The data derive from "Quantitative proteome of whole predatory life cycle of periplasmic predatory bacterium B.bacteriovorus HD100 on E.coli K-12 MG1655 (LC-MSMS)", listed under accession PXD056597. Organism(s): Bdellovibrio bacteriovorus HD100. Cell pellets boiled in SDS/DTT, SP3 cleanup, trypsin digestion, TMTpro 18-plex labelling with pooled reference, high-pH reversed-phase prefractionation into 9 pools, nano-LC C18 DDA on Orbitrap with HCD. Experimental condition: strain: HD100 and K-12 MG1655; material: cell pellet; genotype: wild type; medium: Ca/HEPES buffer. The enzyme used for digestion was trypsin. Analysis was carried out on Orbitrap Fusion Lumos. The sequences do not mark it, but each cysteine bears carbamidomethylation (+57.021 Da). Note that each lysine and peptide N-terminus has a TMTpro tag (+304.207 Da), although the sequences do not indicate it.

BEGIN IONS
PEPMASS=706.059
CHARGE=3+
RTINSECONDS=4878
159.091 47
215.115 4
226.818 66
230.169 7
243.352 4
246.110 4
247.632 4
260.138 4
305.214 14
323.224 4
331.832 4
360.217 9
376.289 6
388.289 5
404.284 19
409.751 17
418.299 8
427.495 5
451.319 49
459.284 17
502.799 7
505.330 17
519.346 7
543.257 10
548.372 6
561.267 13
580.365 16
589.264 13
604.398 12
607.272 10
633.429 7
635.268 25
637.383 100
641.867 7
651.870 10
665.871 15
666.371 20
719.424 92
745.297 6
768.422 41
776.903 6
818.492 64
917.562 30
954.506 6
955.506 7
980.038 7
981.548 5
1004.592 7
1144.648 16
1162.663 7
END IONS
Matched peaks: 451.319 y(1) +K, 580.365 y(2) +E, 637.383 y(3) +G, 768.422 y(4) +M, 954.506 y(5) +W, 404.284 b(1) +V, 505.330 b(2) +T, 604.398 b(3) +V, 719.424 b(4) +D, 818.492 b(5) +V, 917.562 b(6) +V, 1004.592 b(7) +S, 1162.663 b(9) +GT, 1144.648 b(9)-18, 376.289 a(1), 246.110 internal-SGT, 159.091 imm. W, 305.214 intact tag, 955.506 y(5) isotope
Assignment: VTVDVVSGTWMGEK 99%
Modifications: only the fixed ones
Molecular formula: C82[13C]14H156N18[15N]4O28S
Intensity explained: 63%
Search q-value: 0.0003
Taxon: Bdellovibrio bacteriovorus
Stretches of unproven order: G8-T9